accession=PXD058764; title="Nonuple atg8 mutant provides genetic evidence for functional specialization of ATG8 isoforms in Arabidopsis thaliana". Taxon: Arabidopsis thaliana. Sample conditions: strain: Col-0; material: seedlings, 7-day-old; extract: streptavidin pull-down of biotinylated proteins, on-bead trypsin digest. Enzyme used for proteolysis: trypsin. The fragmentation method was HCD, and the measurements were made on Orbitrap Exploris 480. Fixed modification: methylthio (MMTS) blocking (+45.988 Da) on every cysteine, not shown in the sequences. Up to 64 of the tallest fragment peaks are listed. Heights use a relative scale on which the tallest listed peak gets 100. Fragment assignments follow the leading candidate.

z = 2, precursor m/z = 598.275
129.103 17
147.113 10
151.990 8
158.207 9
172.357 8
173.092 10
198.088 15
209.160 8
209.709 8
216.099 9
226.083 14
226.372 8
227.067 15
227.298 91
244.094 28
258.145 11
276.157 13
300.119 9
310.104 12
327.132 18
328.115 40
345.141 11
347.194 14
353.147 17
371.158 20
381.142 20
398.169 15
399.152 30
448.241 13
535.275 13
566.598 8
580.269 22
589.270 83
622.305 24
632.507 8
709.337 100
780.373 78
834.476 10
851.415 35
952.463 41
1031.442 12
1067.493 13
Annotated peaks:
* 147.113 = y1+ +K
* 276.157 = y2+ +E
* 347.194 = y3+ +A
* 448.241 = y4+ +T
* 535.275 = y5+ +S
* 622.305 = y6+ +S
* 709.337 = y7+ +S
* 780.373 = y8+ +A
* 851.415 = y9+ +A
* 952.463 = y10+ +T
* 1067.493 = y11+ +D
* 244.094 = b2+ +QD
* 345.141 = b3+ +T
* 129.103 = y1-H2O+
* 258.145 = y2-H2O+
* 226.083 = b2-H2O+
* 227.067 = b2-NH3+
* 327.132 = b3-H2O+
* 328.115 = b3-NH3+
* 398.169 = b4-H2O+
* 399.152 = b4-NH3+
* 1031.442 = b11-H2O+
* 216.099 = a2+
* 589.270 = parent-H2O++
* 173.092 = int. TA
Best hit: QDTAASSSTAEK
Chance of being right: 0.99
Modifications: none | Molecular formula: C46H78N14O23 | Monoisotopic mass: 1194.5364 Da | Explained intensity: 71% | Cleavages seen: 11 of 11 | Organism: Arabidopsis thaliana